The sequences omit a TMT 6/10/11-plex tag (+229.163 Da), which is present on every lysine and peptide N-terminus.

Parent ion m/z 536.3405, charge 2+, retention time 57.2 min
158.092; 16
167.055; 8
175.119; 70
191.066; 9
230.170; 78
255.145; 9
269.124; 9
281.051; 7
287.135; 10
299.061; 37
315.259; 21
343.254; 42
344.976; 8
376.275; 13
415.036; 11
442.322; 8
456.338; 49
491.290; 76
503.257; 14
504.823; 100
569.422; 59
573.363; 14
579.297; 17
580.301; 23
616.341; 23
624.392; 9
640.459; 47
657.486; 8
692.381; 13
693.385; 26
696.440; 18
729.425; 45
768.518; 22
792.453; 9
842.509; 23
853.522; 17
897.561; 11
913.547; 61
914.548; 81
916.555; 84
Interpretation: LLLAQER (0.99)
Modified residues: only the fixed ones
Chemical formula: C45[13C]4H87N12[15N]O13
Calculated mass: 1070.6651 Da
Explained intensity: 42%
Bonds covered: 6 of 6
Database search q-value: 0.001
Precursor neutral mass: 1070.666 Da
Identified fragments:
y1-17	158.092
y1	175.119
cleaved tag	230.170
y2-17	287.135
a1	315.259
b1	343.254
b2	456.338
y4	503.257
b3	569.422
y5	616.341
b4	640.459
y6	729.425
b5	768.518
b6	897.561

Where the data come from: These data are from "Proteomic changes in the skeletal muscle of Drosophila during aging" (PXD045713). The sample was prepared from Drosophila melanogaster. Sample details: run type: fraction series; strain: w1118; material: thorax (skeletal muscle), male; mixed conditions: age 1 week and 8 weeks; fraction: 7. The protease used was trypsin. Instrument = Orbitrap Fusion; fragmentation = HCD.